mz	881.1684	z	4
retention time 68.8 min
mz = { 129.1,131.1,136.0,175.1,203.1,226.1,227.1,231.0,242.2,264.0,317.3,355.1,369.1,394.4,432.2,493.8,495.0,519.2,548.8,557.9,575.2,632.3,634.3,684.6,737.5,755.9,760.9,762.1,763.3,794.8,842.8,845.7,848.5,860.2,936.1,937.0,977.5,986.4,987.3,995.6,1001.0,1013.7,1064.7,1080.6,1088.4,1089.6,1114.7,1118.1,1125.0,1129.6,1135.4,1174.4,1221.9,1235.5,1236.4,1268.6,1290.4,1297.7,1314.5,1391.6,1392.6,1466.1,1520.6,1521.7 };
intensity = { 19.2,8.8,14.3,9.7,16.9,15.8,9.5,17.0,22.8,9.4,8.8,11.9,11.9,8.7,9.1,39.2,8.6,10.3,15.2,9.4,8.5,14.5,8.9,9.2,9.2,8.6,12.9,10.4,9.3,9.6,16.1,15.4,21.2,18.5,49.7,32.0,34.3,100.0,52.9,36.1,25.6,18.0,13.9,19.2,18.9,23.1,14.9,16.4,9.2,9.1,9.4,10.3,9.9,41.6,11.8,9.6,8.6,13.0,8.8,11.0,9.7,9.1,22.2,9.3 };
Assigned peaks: 175.1 is y1, 432.2 is y3, 519.2 is y4, 632.3 is y5, 986.4 is y9, 493.8 is y9^2+, 1114.7 is y10, 557.9 is y10^2+, 1314.5 is y12, 977.5 is y25^3+, 1001.0 is y26^3+, 231.0 is b2, 1268.6 is b21^2+, 1297.7 is y12-17, 1064.7 is y18-18^2+, 575.2 is b5-18, 203.1 is a2, 136.0 is Y immonium, 987.3 is y9 isotope
Best hit: TEQYAPYQNSHGWKPEQYSLQPGAEISAWR (prob. 90%)
Bonds covered: 10 of 29; Neutral mass: 3520.644 Da

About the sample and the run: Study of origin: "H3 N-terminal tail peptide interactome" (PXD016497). Organism(s): Xenopus laevis. Recorded for this sample: material: egg extract; extract: biotinylated H3.3 N-terminal tail peptide pull-down, streptavidin beads. Enzyme: trypsin. MS instrument: Orbitrap Fusion | fragmentation: HCD. Fragment masses are of low resolution, good to about 0.5 m/z.